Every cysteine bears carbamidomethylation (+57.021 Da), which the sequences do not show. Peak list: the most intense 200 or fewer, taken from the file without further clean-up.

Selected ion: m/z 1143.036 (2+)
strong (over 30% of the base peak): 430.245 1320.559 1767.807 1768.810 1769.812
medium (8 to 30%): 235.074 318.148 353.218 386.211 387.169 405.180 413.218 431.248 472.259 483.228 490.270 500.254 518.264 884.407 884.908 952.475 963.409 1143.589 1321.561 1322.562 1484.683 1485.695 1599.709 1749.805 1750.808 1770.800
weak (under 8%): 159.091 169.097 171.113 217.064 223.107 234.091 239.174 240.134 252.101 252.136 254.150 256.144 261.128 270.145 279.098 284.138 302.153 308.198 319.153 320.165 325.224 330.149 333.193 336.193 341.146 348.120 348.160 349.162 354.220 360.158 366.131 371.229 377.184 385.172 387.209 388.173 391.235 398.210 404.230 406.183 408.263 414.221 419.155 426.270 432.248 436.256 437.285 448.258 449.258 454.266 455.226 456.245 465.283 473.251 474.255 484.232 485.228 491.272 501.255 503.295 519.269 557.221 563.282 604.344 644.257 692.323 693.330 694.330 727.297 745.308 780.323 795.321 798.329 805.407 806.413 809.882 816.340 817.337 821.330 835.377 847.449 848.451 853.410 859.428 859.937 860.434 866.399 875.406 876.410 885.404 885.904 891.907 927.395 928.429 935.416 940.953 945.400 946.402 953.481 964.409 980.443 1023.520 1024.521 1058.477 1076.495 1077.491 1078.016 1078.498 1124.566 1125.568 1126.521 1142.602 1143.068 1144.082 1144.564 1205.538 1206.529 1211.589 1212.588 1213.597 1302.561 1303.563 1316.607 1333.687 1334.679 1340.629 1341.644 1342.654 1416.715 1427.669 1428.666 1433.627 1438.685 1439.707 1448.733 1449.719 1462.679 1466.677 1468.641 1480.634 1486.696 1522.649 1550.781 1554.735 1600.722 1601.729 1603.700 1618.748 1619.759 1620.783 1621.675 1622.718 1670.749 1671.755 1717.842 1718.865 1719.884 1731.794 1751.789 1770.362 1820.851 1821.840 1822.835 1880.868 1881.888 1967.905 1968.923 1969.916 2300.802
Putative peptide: GLM[Oxidation]SLPADGSESTAFIEDW[Oxidation]VK, medium
Explained peaks: 448.258 = y3 | 563.282 = y4 | 692.323 = y5 | 805.407 = y6 | 952.475 = y7 | 1023.520 = y8 | 1124.566 = y9 | 1211.589 = y10 | 1340.629 = y11 | 1427.669 = y12 | 1484.683 = y13 | 1599.709 = y14 | 1670.749 = y15 | 1767.807 = y16 | 884.407 = y16^2 | 1880.868 = y17 | 940.953 = y17^2 | 1967.905 = y18 | 171.113 = b2 | 318.148 = b3 | 405.180 = b4 | 518.264 = b5 | 430.245 = y3-H2O | 1466.677 = y13-H2O | 1749.805 = y16-H2O | 875.406 = y16-H2O^2 | 254.150 = b3-CH4SO | 387.169 = b4-H2O | 454.266 = b5-CH4SO | 500.254 = b5-H2O | 377.184 = a4 | 490.270 = a5 | 169.097 = internal-PA | 217.064 = internal-M[Oxidation]S-H2O | 235.074 = internal-M[Oxidation]S | 261.128 = internal-LM[Oxidation] | 330.149 = internal-LM[Oxidation]S-H2O | 341.146 = internal-PADG | 348.160 = internal-LM[Oxidation]S | 557.221 = internal-PADGSE | 159.091 = W immonium | 319.153 = b3 M+1 | 349.162 = internal-LM[Oxidation]S M+1 | 388.173 = b4-H2O M+1 | 406.183 = b4 M+1 | 431.248 = y3-H2O M+1 | 432.248 = y3-H2O M+2 | 449.258 = y3 M+1 | 491.272 = a5 M+1 | 501.255 = b5-H2O M+1 | 519.269 = b5 M+1 | 693.330 = y5 M+1 | 694.330 = y5 M+2 | 806.413 = y6 M+1 | 884.908 = y16^2 M+1 | 885.404 = y16^2 M+2 | 885.904 = y16^2 M+3 | 953.481 = y7 M+1 | 1024.521 = y8 M+1 | 1125.568 = y9 M+1 | 1212.588 = y10 M+1 | 1213.597 = y10 M+2 | 1428.666 = y12 M+1 | 1485.695 = y13 M+1 | 1486.696 = y13 M+2 | 1600.722 = y14 M+1 | 1601.729 = y14 M+2 | 1671.755 = y15 M+1 | 1750.808 = y16-H2O M+1 | 1768.810 = y16 M+1 | 1769.812 = y16 M+2 | 1770.800 = y16 M+3 | 1881.888 = y17 M+1 | 1968.923 = y18 M+1 | 1969.916 = y18 M+2

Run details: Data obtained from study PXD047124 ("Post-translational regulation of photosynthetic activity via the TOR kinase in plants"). The sample originates from Nicotiana benthamiana. Experimental condition: material: leaf; treatment: biotin labelling; time: 30 min; extract: streptavidin enrichment of biotinylated proteins. For digestion, trypsin was used. Instrument used: Q Exactive. Fragmentation used: HCD.